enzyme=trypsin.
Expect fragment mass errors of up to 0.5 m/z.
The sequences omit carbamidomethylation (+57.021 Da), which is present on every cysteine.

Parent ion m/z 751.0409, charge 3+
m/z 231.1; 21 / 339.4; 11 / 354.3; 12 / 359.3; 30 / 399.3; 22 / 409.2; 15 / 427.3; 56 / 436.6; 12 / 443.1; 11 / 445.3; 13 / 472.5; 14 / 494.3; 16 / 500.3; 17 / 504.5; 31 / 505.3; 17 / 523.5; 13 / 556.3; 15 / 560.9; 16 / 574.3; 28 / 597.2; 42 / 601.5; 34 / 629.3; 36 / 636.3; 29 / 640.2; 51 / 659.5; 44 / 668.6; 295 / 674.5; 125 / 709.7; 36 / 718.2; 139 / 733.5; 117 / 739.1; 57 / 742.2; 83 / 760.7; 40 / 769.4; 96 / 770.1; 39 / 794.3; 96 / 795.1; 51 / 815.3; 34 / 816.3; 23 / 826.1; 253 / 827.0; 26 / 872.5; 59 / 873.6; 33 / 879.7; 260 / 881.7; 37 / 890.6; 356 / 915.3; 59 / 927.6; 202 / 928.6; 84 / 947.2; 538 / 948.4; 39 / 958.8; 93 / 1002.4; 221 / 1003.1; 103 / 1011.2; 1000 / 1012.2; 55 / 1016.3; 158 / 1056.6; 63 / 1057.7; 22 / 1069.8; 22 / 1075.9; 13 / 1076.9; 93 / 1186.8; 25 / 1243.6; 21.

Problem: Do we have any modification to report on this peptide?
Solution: Yes. Modification(s): a heavy SILAC label on K12 and a heavy SILAC label on K20.

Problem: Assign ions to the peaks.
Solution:
y4+ 427.3
y6+ +SD 629.3
y8+ +NE 872.5
y11++ +ALK[Label:13C(6)15N(2)] 597.2
y12++ +S 640.2
y14++ +EE 769.4
y15++ +I 826.1
y16++ +E 890.6
y17++ +L 947.2
y18++ +Q 1011.2
y18+++ 674.5
y19++ +M 1076.9
y19+++ 718.2
b2+ +VM 231.1
b3+ +Q 359.3
b5+ +LE 601.5
b11+ 1243.6
y18-H2O+++ 668.6
y18-H2O++ or y18-NH3++ 1002.4
y8+ M+1 873.6

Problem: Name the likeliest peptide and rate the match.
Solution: VMQLEIEESALK[Label:13C(6)15N(2)]NESDNASK[Label:13C(6)15N(2)]
Est. probability: 99%

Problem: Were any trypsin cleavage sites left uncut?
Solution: No missed cleavages.

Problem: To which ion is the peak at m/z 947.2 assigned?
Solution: m/z 947.2, ion y17++, the last 17 residues (LEIEESALKNESDNASK), charge 2+.

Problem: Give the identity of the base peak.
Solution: At m/z 1011.2: y18++, corresponding to the last 18 residues (QLEIEESALKNESDNASK), charge 2+.